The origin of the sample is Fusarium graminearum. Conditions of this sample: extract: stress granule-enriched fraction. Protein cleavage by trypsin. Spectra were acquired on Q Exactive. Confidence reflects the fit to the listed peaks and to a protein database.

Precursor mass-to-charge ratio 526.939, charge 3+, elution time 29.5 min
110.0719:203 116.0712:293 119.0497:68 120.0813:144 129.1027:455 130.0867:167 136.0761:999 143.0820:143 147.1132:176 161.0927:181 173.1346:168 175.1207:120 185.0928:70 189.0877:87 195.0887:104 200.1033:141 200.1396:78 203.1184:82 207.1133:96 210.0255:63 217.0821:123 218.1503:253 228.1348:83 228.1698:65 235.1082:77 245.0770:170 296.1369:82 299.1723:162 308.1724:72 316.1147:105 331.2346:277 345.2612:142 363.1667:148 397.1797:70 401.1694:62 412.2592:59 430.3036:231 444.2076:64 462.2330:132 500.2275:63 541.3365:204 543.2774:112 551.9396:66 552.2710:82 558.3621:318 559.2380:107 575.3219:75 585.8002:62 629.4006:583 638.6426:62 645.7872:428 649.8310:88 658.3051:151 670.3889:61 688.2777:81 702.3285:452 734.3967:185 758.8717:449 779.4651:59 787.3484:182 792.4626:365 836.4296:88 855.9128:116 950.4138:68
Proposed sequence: VKDEAN(deam)EYAQVLAK
Match confidence: confident
Elemental formula: C69H111N17O25
Cleavages seen: 10 of 13
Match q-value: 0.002
Residues whose order the peaks leave open: V1-K2, D3-A5
Identified fragments:
110.0719 203 unassigned
116.0712 293 unassigned
119.0497 68 unassigned
120.0813 144 unassigned
129.1027 455 y1-H2O
130.0867 167 y1-NH3
136.0761 999 immonium Y
143.0820 143 unassigned
147.1132 176 y1
161.0927 181 unassigned
173.1346 168 unassigned
175.1207 120 unassigned
185.0928 70 unassigned
189.0877 87 unassigned
195.0887 104 unassigned
200.1033 141 unassigned
200.1396 78 y2-H2O
203.1184 82 unassigned
207.1133 96 unassigned
210.0255 63 unassigned
217.0821 123 unassigned
218.1503 253 y2
228.1348 83 unassigned
228.1698 65 b2
235.1082 77 unassigned
245.0770 170 unassigned
296.1369 82 unassigned
299.1723 162 internal-AQV
308.1724 72 unassigned
316.1147 105 internal-DEA
331.2346 277 y3
345.2612 142 unassigned
363.1667 148 internal-YAQ
397.1797 70 unassigned
401.1694 62 unassigned
412.2592 59 internal-AQVL
430.3036 231 y4
444.2076 64 internal-KDEA
462.2330 132 internal-YAQV
500.2275 63 unassigned
541.3365 204 y5-NH3
543.2774 112 b5
551.9396 66 unassigned
552.2710 82 unassigned
558.3621 318 y5
559.2380 107 unassigned
575.3219 75 unassigned
585.8002 62 unassigned
629.4006 583 y6
638.6426 62 unassigned
645.7872 428 unassigned
649.8310 88 unassigned
658.3051 151 b6
670.3889 61 unassigned
688.2777 81 unassigned
702.3285 452 unassigned
734.3967 185 unassigned
758.8717 449 unassigned
779.4651 59 unassigned
787.3484 182 b7
792.4626 365 y7
836.4296 88 unassigned
855.9128 116 unassigned
950.4138 68 b8